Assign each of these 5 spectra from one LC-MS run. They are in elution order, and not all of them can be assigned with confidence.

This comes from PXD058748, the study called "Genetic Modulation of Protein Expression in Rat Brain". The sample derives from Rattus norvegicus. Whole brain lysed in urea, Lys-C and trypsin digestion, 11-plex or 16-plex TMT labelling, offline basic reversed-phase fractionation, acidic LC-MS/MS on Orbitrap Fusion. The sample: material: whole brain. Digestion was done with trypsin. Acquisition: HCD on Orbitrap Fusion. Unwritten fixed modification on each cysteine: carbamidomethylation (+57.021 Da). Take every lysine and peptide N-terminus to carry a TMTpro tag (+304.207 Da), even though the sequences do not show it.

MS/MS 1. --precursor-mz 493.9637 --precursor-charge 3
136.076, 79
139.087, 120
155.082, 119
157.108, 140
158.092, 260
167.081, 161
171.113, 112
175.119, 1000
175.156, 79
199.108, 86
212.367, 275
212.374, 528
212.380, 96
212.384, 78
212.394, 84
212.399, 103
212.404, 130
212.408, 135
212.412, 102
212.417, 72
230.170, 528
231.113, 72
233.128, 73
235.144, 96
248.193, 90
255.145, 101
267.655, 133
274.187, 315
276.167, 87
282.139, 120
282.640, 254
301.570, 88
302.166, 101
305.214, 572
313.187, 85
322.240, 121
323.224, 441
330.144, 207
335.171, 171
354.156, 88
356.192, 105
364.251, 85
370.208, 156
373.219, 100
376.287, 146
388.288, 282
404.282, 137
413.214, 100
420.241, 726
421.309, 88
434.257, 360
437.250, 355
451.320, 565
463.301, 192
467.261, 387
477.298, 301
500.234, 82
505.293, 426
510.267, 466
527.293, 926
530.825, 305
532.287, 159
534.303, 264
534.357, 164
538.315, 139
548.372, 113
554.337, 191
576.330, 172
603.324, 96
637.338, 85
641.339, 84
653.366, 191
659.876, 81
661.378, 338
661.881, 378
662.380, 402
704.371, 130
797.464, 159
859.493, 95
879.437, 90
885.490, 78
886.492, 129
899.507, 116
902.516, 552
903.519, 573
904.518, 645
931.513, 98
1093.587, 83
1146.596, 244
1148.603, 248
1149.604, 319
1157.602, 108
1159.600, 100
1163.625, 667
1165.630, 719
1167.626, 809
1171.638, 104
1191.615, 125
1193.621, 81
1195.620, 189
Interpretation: DTKPGPTR [moderate, 70%]
Precursor neutral mass: 1478.869 Da
Fragment annotation: {"y1": 175.12, "y2": 276.17, "y3": 373.22, "y5": 527.29, "y7²⁺": 530.83, "b1": 420.24, "b3²⁺": 477.30, "b5²⁺": 554.34, "y1-H2O": 157.11, "y1-NH3": 158.09, "y3-NH3": 356.19, "y4-NH3": 413.21, "y5-NH3": 510.27, "y5-H2O²⁺": 255.15, "cleaved tag": 305.21}

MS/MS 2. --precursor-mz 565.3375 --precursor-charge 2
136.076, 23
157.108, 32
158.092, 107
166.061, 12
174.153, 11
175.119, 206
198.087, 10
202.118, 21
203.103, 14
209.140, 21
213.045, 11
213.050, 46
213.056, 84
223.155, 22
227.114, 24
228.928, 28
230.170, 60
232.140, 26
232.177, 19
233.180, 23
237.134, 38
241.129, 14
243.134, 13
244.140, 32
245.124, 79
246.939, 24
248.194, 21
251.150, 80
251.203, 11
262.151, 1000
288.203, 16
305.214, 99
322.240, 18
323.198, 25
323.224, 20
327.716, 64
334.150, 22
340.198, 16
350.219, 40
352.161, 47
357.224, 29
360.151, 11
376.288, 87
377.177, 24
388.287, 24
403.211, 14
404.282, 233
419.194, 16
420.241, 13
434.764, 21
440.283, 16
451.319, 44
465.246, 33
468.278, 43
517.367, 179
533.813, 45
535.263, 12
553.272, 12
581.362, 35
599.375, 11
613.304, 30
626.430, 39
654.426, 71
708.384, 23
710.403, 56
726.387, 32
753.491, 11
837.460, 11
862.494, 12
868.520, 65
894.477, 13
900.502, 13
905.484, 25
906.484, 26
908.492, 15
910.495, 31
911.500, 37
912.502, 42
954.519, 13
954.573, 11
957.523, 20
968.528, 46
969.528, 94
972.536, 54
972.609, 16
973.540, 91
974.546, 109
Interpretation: VLHVDSR [strong, 85%]
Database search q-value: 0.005; Precursor neutral mass: 1128.660 Da
Fragment annotation: {"y1": 175.12, "y2": 262.15, "y3": 377.18, "y5": 613.30, "y6": 726.39, "b1": 404.28, "b2": 517.37, "b3": 654.43, "b4": 753.49, "b5": 868.52, "b5²⁺": 434.76, "y1-H2O": 157.11, "y1-NH3": 158.09, "y2-H2O": 244.14, "y2-NH3": 245.12, "y3-NH3": 360.15, "y6-H2O": 708.38, "a1": 376.29, "a3": 626.43, "int(HV-CO)": 209.14, "int(LH-CO)": 223.16, "int(HV)": 237.13, "int(LH)": 251.15, "int(LHV)": 350.22, "int(HVD)": 352.16, "int(LHVD)": 465.25, "cleaved tag": 305.21}

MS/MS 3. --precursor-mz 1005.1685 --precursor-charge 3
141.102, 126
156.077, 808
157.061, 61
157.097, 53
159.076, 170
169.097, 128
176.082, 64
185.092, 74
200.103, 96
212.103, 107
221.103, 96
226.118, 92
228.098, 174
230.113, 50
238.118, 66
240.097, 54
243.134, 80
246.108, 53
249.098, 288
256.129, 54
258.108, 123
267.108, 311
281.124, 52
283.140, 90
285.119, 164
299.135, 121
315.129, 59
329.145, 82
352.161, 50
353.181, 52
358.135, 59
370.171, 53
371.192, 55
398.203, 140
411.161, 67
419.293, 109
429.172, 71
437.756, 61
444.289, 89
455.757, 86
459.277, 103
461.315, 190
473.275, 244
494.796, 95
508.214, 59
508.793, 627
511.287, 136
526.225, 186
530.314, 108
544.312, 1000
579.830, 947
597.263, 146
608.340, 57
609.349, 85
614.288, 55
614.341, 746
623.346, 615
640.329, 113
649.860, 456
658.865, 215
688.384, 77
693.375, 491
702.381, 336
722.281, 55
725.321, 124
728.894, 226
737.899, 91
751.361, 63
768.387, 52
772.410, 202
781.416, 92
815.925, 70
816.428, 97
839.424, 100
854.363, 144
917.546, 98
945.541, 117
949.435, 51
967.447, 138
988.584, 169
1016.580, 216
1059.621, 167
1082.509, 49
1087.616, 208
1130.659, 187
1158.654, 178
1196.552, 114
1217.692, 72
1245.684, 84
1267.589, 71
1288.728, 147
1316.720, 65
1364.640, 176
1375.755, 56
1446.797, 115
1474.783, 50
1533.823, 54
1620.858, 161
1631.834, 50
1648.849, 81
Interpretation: IETQLVVGACWQGGDLHM(+15.99)TQFFR [weak, 40%]; else RHNRTHTGENLYECNQCSK picked at isotope +1 [very weak, 5%]
More than one sequence is compatible with the scan.
Precursor neutral mass: 3012.484 Da
Fragment annotation for the first candidate: {"y10": 1267.59, "b6": 988.58, "b10": 1375.76, "y9-NH3²⁺": 597.26}

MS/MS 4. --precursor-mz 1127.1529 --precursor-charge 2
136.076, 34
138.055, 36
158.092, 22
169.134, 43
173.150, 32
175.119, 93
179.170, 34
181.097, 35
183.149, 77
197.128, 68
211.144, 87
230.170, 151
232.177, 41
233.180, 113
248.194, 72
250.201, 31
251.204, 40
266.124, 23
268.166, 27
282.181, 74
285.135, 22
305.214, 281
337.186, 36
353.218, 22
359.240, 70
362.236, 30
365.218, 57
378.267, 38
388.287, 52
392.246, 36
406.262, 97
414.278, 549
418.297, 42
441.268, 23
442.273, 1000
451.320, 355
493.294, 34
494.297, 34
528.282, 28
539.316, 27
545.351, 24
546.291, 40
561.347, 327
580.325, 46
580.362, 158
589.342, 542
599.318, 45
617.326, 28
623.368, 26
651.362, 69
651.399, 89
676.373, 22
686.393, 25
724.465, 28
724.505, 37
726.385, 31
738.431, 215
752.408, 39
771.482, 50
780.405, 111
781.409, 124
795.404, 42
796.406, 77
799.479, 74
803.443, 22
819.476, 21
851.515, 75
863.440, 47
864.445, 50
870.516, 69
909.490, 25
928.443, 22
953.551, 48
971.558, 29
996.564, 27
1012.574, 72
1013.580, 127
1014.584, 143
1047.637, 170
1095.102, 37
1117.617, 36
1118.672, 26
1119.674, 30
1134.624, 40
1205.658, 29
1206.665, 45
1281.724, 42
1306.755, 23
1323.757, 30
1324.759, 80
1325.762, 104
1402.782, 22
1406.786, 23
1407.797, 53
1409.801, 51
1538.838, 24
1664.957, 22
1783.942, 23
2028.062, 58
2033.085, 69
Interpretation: unknown
Precursor neutral mass: 2252.291 Da
Some peaks fit a peptide that may have been co-isolated: TSSAEM(+15.99)PTIPLGSAVEAIR, 2+, precursor 1125.60. Ions: y1 175.12, y3 359.24, b2 493.29, b3 580.33, b4 651.36, b5 780.41, y10 1012.57, y13 1323.76

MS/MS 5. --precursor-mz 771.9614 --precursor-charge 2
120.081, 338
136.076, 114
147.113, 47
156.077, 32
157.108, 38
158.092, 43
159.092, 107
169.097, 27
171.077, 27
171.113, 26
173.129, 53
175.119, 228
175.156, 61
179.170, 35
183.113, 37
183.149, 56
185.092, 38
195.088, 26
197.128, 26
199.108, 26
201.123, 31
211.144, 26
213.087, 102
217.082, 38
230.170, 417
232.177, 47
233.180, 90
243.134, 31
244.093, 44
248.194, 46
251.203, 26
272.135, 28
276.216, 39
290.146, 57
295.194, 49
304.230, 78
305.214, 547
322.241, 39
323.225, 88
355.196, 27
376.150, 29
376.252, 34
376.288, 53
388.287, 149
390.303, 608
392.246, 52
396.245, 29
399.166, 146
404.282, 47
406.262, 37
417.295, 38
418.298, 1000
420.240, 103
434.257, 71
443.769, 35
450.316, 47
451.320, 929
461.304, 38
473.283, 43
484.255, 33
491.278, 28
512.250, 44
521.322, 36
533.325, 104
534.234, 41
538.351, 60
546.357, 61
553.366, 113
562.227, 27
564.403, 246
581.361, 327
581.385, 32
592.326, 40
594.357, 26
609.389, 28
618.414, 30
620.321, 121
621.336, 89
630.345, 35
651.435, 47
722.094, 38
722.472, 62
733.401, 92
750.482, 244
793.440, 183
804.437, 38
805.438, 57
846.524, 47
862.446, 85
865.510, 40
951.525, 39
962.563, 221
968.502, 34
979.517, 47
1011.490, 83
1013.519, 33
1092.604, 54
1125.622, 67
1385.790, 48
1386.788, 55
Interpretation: IYPDWLK [strong, 90%]
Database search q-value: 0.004; Precursor neutral mass: 1541.908 Da
Fragment annotation: {"y1": 451.32, "y2": 564.40, "y3": 750.48, "y4": 865.51, "y5": 962.56, "y6": 1125.62, "b1": 418.30, "b2": 581.36, "b4": 793.44, "b5": 979.52, "b6": 1092.60, "a1": 390.30, "a2": 553.37, "a5": 951.53, "int(PD-CO)": 185.09, "int(PD)": 213.09, "int(YPD)": 376.15, "int(PDW)": 399.17, "int(PDWL)": 512.25, "int(YPDW)": 562.23, "Y immonium": 136.08, "W immonium": 159.09, "cleaved tag": 305.21}